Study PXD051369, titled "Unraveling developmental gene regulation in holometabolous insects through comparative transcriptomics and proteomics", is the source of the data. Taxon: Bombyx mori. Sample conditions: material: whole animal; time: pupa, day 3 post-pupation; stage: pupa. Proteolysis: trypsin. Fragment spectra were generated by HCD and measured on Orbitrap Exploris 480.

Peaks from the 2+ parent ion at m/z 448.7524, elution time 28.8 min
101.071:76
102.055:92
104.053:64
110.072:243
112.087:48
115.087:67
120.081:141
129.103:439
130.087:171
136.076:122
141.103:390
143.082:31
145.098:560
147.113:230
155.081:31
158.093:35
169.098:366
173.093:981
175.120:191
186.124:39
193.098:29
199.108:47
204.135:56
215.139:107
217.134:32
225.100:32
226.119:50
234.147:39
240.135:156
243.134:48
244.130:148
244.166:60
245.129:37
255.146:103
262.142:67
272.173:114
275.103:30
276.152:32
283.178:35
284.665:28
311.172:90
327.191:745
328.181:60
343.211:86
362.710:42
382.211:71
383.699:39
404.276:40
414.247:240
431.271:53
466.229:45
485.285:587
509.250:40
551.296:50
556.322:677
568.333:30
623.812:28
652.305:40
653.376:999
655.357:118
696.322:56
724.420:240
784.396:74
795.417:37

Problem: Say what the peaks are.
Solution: 175.12 y1 | 272.17 y2 | 343.21 y3 | 414.25 y4 | 485.29 y5 | 556.32 y6 | 653.38 y7 | 327.19 y7++ | 362.71 y8++ | 173.09 b2 | 244.13 b3 | 158.09 y1-NH3 | 255.15 y2-NH3 | 155.08 b2-H2O | 226.12 b3-H2O | 145.10 a2 | 115.09 internal AA-CO | 141.10 internal AP-CO | 143.08 internal AA | 169.10 internal AP | 240.14 internal AAP | 311.17 internal AAPA | 382.21 internal PAAAA | 112.09 R-NH3 immonium

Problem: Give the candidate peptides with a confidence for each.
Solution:
#1 TAAPAAAAPR | 99%